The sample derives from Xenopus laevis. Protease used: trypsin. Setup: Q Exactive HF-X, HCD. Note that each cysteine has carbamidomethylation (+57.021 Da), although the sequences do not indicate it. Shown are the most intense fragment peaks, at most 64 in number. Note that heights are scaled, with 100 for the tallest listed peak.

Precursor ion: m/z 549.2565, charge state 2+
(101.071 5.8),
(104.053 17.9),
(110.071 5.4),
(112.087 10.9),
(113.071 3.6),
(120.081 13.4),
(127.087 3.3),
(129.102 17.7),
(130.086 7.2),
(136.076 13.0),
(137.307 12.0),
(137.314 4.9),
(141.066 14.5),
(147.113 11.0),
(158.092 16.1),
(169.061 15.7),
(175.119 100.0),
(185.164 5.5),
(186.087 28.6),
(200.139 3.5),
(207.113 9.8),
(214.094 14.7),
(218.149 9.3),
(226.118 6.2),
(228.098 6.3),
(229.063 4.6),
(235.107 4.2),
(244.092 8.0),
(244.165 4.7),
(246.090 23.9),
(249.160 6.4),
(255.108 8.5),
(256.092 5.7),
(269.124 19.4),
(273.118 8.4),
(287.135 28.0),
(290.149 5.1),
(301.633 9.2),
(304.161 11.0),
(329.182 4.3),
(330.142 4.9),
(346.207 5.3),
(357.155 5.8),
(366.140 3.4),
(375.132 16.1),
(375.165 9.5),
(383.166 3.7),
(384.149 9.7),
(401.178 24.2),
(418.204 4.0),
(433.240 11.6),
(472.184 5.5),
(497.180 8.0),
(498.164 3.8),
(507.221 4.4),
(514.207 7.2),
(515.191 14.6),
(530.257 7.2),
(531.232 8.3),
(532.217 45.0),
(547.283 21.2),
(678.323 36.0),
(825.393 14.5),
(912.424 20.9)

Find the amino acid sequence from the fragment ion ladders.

For the precursor at m/z 549.2565 in charge state 2+, the neutral mass is 1096.498 Da.

y series from the C-terminal end, starting value H2O + H+ (19.018):
y1 147.113: +128.095 = K
y2 218.149: +71.036 = A
y3 346.207: +128.058 = Q
y4 433.240: +87.033 = S
y5 547.283: +114.043 = N
y6 678.323: +131.040 = M
y7 825.393: +147.070 = F
y8 912.424: +87.031 = S
Step from the final y ion to the whole peptide (MH+): 185.08 = maybe A + N, or G + Q; order not shown

b fragments, read from the N-terminus, starting with one proton (1.007):
b2 186.087: +185.080 = maybe A + N, or G + Q; order not shown
b3 273.118: +87.031 = S

That gives <185.080>SFMNSQAK; these steps do not settle the rest.

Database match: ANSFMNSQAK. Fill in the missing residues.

185.080 Da is AN, whose residues add up to 185.080.
The peptide's calculated mass is 1096.497 Da.

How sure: very strong, 99%
Peak assignments: 101.07 Q immonium, 104.05 M immonium, 120.08 F immonium, 129.10 y1-H2O, 130.09 y1-NH3, 147.11 y1, 158.09 a2, 169.06 b2-NH3, 186.09 b2, 200.14 y2-H2O, 218.15 y2, 255.11 b3-H2O, 256.09 b3-NH3, 269.12 SQA-H2O internal, 273.12 b3, 287.14 SQA internal, 329.18 y3-NH3, 330.14 NSQ internal, 346.21 y3, 401.18 NSQA internal, 433.24 y4, 530.26 y5-NH3, 547.28 y5, 678.32 y6, 825.39 y7, 912.42 y8